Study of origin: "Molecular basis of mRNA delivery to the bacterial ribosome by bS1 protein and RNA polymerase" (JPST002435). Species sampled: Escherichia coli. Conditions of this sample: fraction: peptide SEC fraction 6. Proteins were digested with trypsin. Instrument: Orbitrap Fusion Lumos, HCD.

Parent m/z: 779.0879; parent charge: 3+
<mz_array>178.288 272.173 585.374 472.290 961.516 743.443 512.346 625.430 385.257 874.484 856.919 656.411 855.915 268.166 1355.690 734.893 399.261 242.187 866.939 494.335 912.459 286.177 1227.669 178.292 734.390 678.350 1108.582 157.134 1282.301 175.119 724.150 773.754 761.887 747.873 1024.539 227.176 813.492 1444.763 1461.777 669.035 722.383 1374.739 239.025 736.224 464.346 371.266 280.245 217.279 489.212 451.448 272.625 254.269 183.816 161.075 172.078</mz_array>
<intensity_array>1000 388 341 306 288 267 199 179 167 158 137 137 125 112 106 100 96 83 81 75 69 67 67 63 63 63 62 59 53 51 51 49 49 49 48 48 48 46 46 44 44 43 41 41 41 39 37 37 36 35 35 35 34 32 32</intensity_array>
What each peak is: {"175.12": "y1", "272.17": "y2", "385.26": "y3", "472.29": "y4", "585.37": "y5", "656.41": "y6", "743.44": "y7", "874.48": "y8", "961.52": "y9", "1108.58": "y10", "761.89": "y14^2", "855.92": "y16^2", "912.46": "y17^2", "286.18": "b3", "399.26": "b4", "512.35": "b5", "625.43": "b6", "813.49": "b8", "1227.67": "b12", "1374.74": "b13", "1461.78": "b14", "268.17": "b3-18", "494.34": "b5-18", "371.27": "a4", "227.18": "LL internal"}
Putative peptide: ATLLLLGMGLDEFSMSAISIPR
Match probability: 0.99
Chemical formula: C104H175N25O31S2; Calculated monoisotopic mass: 2334.2327 Da; Error: +3.9 ppm; Matched intensity: 57%; Cleavages seen: 15 of 21; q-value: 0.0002